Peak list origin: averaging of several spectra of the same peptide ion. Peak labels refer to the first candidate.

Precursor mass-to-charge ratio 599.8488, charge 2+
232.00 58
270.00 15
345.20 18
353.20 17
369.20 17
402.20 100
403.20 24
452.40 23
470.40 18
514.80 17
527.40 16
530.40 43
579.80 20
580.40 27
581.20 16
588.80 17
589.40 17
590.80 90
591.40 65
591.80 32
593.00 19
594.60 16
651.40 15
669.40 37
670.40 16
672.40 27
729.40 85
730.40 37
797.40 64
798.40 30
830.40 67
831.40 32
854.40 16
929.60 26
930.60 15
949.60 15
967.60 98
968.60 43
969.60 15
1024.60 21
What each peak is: 232.00 y2+, 270.00 b3+, 345.20 y3+, 369.20 b4+, 402.20 y4+, 403.20 y4+ isotope, 452.40 b5-H2O+, 470.40 b5+, 514.80 y11++, 527.40 b6+, 530.40 y5+, 580.40 b7-H2O+, 590.80 precursor-H2O++, 651.40 b8-H2O+, 669.40 b8+, 670.40 b8+ isotope, 672.40 y7+, 729.40 y8+, 730.40 y8+ isotope, 797.40 b9+, 798.40 b9+ isotope, 830.40 y9+, 831.40 y9+ isotope, 854.40 b10+, 929.60 y10+, 930.60 y10+ isotope, 949.60 b11-H2O+, 967.60 b11+, 968.60 b11+ isotope, 1024.60 b12+
Proposed sequence: VAVVTGAAQGLGR, 0.99
Molecular formula: C51H91N17O16
Backbone bonds with an ion: 10 of 12
Stretches of unproven order: V1-A2

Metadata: The origin of the sample is Danio rerio. Fragmentation used: CID. MS2 resolution: low (0.5 m/z tolerance).